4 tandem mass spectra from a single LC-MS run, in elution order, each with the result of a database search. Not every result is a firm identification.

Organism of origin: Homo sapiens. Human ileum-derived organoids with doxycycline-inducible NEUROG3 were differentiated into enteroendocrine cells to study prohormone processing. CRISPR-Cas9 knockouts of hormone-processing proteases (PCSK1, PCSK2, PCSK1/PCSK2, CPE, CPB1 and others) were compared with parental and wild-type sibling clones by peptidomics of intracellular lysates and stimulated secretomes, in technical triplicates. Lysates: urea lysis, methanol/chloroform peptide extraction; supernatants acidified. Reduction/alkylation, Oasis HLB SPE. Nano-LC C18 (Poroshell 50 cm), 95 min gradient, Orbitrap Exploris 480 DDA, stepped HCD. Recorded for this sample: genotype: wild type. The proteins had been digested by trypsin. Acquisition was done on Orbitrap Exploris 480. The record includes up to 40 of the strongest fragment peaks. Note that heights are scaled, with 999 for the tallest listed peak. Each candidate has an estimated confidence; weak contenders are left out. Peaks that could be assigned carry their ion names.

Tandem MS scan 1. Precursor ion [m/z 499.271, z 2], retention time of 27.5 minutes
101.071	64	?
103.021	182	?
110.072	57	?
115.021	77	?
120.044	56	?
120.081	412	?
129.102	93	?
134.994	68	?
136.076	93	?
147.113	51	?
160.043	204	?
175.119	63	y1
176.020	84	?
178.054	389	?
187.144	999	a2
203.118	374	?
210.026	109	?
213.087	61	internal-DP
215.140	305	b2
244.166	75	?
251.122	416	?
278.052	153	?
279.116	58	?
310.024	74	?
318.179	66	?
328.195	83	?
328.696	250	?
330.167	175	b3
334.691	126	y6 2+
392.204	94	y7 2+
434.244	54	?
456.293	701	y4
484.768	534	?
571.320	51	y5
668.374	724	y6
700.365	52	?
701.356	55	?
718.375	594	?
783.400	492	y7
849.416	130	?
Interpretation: TLDPDPAIR, near certain, 99%
Formula: C43H72N12O15
Calculated monoisotopic mass: 996.5240 Da
Matched intensity: 44%
Bond coverage: 5 of 8
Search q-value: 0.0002

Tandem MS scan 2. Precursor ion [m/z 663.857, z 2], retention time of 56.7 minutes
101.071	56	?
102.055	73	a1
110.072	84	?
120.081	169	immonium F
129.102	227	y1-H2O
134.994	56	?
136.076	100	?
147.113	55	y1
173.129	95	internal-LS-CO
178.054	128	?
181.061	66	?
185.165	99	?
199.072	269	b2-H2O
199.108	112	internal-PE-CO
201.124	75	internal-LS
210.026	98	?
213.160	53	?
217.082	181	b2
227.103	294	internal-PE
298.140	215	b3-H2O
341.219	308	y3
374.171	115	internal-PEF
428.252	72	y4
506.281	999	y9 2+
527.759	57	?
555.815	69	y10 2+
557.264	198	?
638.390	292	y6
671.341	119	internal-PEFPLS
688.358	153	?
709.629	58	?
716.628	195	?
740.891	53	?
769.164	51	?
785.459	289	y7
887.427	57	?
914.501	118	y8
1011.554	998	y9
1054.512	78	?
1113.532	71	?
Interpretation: ESVPEFPLSPPK, near certain, 99%
Formula: C62H95N13O19
Calculated monoisotopic mass: 1325.6867 Da
Matched intensity: 75%
Bond coverage: 8 of 11
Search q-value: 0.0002

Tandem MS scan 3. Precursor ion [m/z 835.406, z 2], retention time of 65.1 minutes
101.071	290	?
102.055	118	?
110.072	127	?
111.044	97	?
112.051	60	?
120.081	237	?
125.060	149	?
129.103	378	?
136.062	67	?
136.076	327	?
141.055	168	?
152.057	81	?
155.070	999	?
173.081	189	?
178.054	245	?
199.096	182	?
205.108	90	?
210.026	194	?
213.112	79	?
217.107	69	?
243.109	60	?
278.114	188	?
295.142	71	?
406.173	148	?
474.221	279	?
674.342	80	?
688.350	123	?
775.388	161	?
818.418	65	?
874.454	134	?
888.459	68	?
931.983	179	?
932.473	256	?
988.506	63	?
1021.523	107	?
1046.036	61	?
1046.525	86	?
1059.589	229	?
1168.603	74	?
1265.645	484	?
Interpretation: no peptide assigned

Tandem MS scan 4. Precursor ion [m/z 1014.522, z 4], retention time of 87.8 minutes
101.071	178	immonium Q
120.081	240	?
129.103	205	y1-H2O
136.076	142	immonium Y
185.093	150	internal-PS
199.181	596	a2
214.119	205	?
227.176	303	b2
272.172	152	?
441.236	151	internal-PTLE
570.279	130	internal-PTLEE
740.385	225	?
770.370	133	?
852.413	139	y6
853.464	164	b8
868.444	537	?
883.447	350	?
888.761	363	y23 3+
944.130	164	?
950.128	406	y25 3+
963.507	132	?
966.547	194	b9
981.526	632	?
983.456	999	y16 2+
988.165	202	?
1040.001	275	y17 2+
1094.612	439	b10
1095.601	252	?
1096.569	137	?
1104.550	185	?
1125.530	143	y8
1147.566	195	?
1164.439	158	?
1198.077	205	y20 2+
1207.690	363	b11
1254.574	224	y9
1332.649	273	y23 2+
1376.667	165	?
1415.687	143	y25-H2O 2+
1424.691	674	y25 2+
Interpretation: IIPTLEEGLQLPSPTATSQLPLESDAVEC(+57.02)LNYQHYK, very likely, 90%
Formula: C180H284N44O60S
Calculated monoisotopic mass: 4054.0245 Da
Matched intensity: 63%
Bond coverage: 12 of 35
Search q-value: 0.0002